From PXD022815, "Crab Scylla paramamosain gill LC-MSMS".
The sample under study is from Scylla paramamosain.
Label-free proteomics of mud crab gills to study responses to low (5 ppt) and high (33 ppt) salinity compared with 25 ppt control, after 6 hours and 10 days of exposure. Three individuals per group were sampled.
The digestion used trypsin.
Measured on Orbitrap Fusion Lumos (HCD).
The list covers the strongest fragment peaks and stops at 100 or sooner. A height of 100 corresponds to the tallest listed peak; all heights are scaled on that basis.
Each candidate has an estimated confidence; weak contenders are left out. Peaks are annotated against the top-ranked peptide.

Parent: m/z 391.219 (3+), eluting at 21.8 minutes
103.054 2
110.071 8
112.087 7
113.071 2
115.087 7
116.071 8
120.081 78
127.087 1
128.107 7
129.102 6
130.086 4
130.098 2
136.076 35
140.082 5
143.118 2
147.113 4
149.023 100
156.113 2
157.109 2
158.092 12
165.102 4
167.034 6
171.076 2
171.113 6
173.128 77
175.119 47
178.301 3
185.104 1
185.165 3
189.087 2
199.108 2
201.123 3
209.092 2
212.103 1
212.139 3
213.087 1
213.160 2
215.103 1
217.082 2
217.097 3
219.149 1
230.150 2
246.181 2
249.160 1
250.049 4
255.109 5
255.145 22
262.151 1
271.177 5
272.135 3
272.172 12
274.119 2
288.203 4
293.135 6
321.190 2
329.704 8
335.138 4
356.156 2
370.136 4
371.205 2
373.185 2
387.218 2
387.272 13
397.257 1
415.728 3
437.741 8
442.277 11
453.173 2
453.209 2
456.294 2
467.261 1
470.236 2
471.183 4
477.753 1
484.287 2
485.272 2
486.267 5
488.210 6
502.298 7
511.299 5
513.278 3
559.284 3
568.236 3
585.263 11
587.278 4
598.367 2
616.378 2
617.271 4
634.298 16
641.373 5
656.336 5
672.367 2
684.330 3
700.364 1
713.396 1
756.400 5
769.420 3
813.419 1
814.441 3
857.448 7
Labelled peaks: 175.12 (y1 +R), 288.20 (y2 +I), 387.27 (y3 +V), 502.30 (y4 +D), 329.70 (y5 2+ +R), 387.22 (y6 2+ +D), 437.74 (y7 2+ +T), 486.27 (y8 2+ +P), 201.12 (b2 +SL), 157.11 (y1-H2O), 158.09 (y1-NH3), 271.18 (y2-NH3), 484.29 (y4-H2O), 485.27 (y4-NH3), 641.37 (y5-NH3), 321.19 (y5-NH3 2+), 756.40 (y6-NH3), 857.45 (y7-NH3), 477.75 (y8-NH3 2+), 173.13 (a2), 371.21 (internal RDV), 373.19 (internal TDR), 470.24 (internal PTDR), 488.21 (internal TDRD), 585.26 (internal PTDRD), 684.33 (internal PTDRDV), 112.09 (Imm-R-NH3)
Likeliest peptide: SLPTDRDVIR [confident, 99%]
Modifications: none | Monoisotopic mass: 1170.6357 Da | Share of listed intensity explained: 35% | Organism: Scylla paramamosain | Observed mass: 1170.635 Da